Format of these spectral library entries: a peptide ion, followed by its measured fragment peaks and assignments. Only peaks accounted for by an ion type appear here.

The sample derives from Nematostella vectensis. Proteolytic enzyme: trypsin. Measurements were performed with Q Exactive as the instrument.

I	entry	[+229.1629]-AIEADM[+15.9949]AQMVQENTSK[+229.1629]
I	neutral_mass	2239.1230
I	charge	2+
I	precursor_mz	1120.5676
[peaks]
mz: 1875.920 I: 55 annotation: y15-CH4SO+
mz: 1762.842 I: 134 annotation: y14-CH4SO+
mz: 1633.802 I: 95 annotation: y13-CH4SO+
mz: 1612.777 I: 51 annotation: b13-CH4SO+
mz: 1562.760 I: 99 annotation: y12-CH4SO+
mz: 1498.741 I: 62 annotation: b12-CH4SO+
mz: 1447.732 I: 224 annotation: y11-CH4SO+
mz: 1369.692 I: 60 annotation: b11-CH4SO+
mz: 1364.696 I: 127 annotation: y10+
mz: 1305.639 I: 65 annotation: b10+
mz: 1293.661 I: 128 annotation: y9+
mz: 1276.637 I: 64 annotation: y9-NH3+
mz: 1241.635 I: 151 annotation: b10-CH4SO+
mz: 1206.565 I: 83 annotation: b9+
mz: 1165.604 I: 203 annotation: y8+
mz: 1142.569 I: 187 annotation: b9-CH4SO+
mz: 1075.525 I: 129 annotation: b8+
mz: 1034.565 I: 212 annotation: y7+
mz: 1011.526 I: 224 annotation: b8-CH4SO+
mz: 935.495 I: 371 annotation: y6+
mz: 918.469 I: 94 annotation: y6-NH3+
mz: 917.486 I: 50 annotation: y6-H2O+
mz: 883.468 I: 148 annotation: b7-CH4SO+
mz: 876.430 I: 79 annotation: b6+
mz: 812.433 I: 154 annotation: b6-CH4SO+
mz: 807.437 I: 229 annotation: y5+
mz: 789.427 I: 53 annotation: y5-H2O+
mz: 729.395 I: 690 annotation: b5+
mz: 701.400 I: 198 annotation: a5+
mz: 678.396 I: 312 annotation: y4+
mz: 614.368 I: 213 annotation: b4+
mz: 586.374 I: 36 annotation: a4+
mz: 564.353 I: 189 annotation: y3+
mz: 543.332 I: 504 annotation: b3+
mz: 515.337 I: 104 annotation: a3+
mz: 463.305 I: 298 annotation: y2+
mz: 414.290 I: 347 annotation: b2+
mz: 386.294 I: 184 annotation: a2+
mz: 376.274 I: 356 annotation: y1+
mz: 301.206 I: 571 annotation: b1+
mz: 273.211 I: 221 annotation: a1+
mz: 230.169 I: 999 annotation: intact tag
mz: 101.071 I: 148 annotation: immonium Q
P(correct): 99%

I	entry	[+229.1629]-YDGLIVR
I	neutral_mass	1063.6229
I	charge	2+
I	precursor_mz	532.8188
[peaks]
mz: 890.522 I: 81 annotation: b6+
mz: 862.515 I: 20 annotation: a6+
mz: 791.447 I: 524 annotation: b5+
mz: 763.451 I: 96 annotation: a5+
mz: 678.363 I: 893 annotation: b4+
mz: 672.401 I: 112 annotation: y6+
mz: 655.374 I: 23 annotation: y6-NH3+
mz: 650.368 I: 274 annotation: a4+
mz: 565.279 I: 305 annotation: b3+
mz: 557.375 I: 737 annotation: y5+
mz: 540.348 I: 17 annotation: y5-NH3+
mz: 523.813 I: 36 annotation: precursor-H2O++
mz: 508.259 I: 313 annotation: b2+
mz: 500.352 I: 12 annotation: y4+
mz: 399.223 I: 29 annotation: int DGLI
mz: 393.232 I: 96 annotation: b1+
mz: 387.270 I: 26 annotation: y3+
mz: 383.264 I: 10 annotation: int GLIV
mz: 370.244 I: 39 annotation: y3-NH3+
mz: 365.237 I: 57 annotation: a1+
mz: 286.138 I: 51 annotation: int DGL
mz: 284.196 I: 48 annotation: int GLI
mz: 274.186 I: 59 annotation: y2+
mz: 257.159 I: 212 annotation: y2-NH3+
mz: 230.169 I: 550 annotation: intact tag
mz: 213.159 I: 39 annotation: int IV
mz: 185.164 I: 44 annotation: int IV-CO
mz: 175.118 I: 999 annotation: y1+
mz: 171.112 I: 13 annotation: int GL
mz: 158.091 I: 208 annotation: y1-NH3+
mz: 157.107 I: 31 annotation: y1-H2O+
mz: 136.075 I: 41 annotation: immonium Y
mz: 112.087 I: 81 annotation: immonium R-NH3
P(correct): 99%